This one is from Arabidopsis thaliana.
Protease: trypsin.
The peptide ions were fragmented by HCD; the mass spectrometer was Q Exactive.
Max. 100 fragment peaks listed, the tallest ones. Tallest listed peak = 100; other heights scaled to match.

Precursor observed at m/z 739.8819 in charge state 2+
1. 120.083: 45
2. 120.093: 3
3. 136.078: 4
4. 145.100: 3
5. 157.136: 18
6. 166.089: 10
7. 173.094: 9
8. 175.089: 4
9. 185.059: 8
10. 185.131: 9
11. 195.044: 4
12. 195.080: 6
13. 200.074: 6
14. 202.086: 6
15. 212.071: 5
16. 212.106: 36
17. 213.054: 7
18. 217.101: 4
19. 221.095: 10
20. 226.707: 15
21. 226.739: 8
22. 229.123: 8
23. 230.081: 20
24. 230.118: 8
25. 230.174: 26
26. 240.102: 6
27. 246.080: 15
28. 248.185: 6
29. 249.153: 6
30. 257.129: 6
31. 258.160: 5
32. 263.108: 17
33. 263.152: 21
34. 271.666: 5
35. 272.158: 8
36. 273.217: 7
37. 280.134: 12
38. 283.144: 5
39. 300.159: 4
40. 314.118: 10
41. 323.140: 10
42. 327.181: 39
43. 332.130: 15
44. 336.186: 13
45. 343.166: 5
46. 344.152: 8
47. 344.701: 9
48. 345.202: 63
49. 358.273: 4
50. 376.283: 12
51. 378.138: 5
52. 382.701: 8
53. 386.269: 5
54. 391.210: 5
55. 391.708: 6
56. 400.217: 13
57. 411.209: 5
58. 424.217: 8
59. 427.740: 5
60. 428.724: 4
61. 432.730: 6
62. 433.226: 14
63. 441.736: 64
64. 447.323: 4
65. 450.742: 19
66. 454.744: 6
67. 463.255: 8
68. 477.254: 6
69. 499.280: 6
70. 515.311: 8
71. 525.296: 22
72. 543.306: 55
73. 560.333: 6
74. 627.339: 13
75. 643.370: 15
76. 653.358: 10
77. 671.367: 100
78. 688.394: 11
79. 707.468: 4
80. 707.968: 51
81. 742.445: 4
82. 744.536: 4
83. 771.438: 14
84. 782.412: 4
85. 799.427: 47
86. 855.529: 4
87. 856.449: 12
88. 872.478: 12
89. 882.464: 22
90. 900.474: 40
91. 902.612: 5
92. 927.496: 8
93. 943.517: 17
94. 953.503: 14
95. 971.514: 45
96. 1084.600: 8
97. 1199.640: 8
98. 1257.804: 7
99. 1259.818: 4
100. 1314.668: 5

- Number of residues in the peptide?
  Peptide length = 11 residues.

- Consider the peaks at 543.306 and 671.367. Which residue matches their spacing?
  The interval measures 128.061 and matches glutamine (Q), residue mass 128.059.

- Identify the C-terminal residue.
  F = phenylalanine.

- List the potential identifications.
  [+229.1629]-DPTQQTAIDNF (prob. 0.99)

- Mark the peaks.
  y1: 166.09
y2: 280.13
b1: 345.20
b3: 543.31
b4: 671.37
b5: 799.43
b6: 900.47
b7: 971.51
b8: 1084.60
y2-NH3: 263.11
y3-NH3: 378.14
b3-H2O: 525.30
b4-H2O: 653.36
b6-H2O: 882.46
b7-H2O: 953.50
a3: 515.31
a4: 643.37
a5: 771.44
a6: 872.48
a7: 943.52
int AID: 300.16
int IDN: 343.17
Imm-F: 120.08
tag ion: 230.17